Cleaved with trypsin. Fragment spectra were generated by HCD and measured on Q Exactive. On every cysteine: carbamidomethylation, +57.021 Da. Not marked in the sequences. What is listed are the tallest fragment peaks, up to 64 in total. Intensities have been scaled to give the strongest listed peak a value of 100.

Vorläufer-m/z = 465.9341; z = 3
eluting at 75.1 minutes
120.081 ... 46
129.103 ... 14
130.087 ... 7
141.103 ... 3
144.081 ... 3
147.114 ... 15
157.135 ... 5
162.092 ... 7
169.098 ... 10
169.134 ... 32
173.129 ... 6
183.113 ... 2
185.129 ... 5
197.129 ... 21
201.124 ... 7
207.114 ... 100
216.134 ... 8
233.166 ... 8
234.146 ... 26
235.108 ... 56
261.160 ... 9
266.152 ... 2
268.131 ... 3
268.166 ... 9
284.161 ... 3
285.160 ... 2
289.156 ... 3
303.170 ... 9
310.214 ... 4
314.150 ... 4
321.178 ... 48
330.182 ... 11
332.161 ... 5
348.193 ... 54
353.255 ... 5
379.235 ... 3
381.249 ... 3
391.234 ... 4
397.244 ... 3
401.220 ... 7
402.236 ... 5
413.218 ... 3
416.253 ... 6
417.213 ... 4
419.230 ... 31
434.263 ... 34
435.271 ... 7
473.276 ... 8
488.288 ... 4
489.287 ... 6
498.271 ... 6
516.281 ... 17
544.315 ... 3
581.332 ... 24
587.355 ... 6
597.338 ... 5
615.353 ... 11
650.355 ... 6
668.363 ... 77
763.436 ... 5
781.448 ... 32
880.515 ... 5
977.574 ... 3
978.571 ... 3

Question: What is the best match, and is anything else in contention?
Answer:
1. SFIAPVISFLSSK (very high, 99%)

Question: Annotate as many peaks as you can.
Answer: immonium F at 120.081, y1-H2O at 129.103, y1-NH3 at 130.087, int(AP-CO) at 141.103, y1 at 147.114, int(IA-CO) at 157.135, int(AP) at 169.098, int(PV-CO) at 169.134, int(IS-CO) at 173.129, int(IS-H2O) at 183.113, int(IA) at 185.129, int(PV) at 197.129, int(IS) at 201.124, a2 at 207.114, y2-H2O at 216.134, int(FI-CO) at 233.166, y2 at 234.146, b2 at 235.108, int(FI) at 261.160, int(APV) at 268.166, y3-H2O at 303.170, int(PVI) at 310.214, y3 at 321.178, b3-H2O at 330.182, b3 at 348.193, int(IAPV) at 381.249, a4 at 391.234, int(PVIS) at 397.244, b4-H2O at 401.220, y4-H2O at 416.253, b4 at 419.230, y4 at 434.263, a5 at 488.288, y9²⁺ at 489.287, b5-H2O at 498.271, b5 at 516.281, int(PVISF) at 544.315, y5 at 581.332, a6 at 587.355, b6-H2O at 597.338, b6 at 615.353, y6-H2O at 650.355, y6 at 668.363, y7-H2O at 763.436, y7 at 781.448, y8 at 880.515, y9 at 977.574, y9+i at 978.571

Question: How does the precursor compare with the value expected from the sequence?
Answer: Calc. m/z 465.9343, error -0.3 ppm.

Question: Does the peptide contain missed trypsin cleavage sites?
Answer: It has none.

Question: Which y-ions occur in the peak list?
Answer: y1, y2, y3, y4, y5, y6, y7, y8 and y9.